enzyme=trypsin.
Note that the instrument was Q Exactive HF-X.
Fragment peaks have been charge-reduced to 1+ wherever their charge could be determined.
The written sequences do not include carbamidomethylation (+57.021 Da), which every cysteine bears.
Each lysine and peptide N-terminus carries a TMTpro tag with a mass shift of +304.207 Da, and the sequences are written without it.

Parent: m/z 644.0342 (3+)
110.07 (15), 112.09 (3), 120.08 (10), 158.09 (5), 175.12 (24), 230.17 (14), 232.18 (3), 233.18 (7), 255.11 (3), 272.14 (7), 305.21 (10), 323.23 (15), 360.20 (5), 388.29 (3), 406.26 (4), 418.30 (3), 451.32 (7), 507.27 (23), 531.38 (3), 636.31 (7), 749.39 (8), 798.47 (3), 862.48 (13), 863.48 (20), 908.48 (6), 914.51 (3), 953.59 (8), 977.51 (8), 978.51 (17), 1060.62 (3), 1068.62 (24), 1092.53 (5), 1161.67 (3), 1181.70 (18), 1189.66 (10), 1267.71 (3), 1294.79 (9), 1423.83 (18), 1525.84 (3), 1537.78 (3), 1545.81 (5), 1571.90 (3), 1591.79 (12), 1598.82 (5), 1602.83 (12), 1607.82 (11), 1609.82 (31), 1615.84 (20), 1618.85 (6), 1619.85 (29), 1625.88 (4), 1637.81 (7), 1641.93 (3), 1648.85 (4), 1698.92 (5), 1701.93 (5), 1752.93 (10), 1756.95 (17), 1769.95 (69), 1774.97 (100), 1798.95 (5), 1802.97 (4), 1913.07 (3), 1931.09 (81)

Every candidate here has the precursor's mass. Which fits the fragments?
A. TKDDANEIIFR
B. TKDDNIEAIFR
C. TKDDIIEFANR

C; TKDDIIEFANR. Matched b and y ion counts: 7 for A, 7 for B and 15 for C.

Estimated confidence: secure, 99%
Fragment annotation:
| m/z | ion |
|---|---|
| 112.09 | immonium R-NH3 |
| 120.08 | immonium F |
| 158.09 | y1-NH3 |
| 175.12 | y1 |
| 272.14 | y2-NH3 |
| 305.21 | intact tag |
| 360.20 | y3 |
| 406.26 | b1 |
| 507.27 | y4 |
| 636.31 | y5 |
| 749.39 | y6 |
| 862.48 | y7 |
| 953.59 | b3 |
| 977.51 | y8 |
| 1068.62 | b4 |
| 1092.53 | y9 |
| 1181.70 | b5 |
| 1294.79 | b6 |
| 1423.83 | b7 |
| 1641.93 | b9 |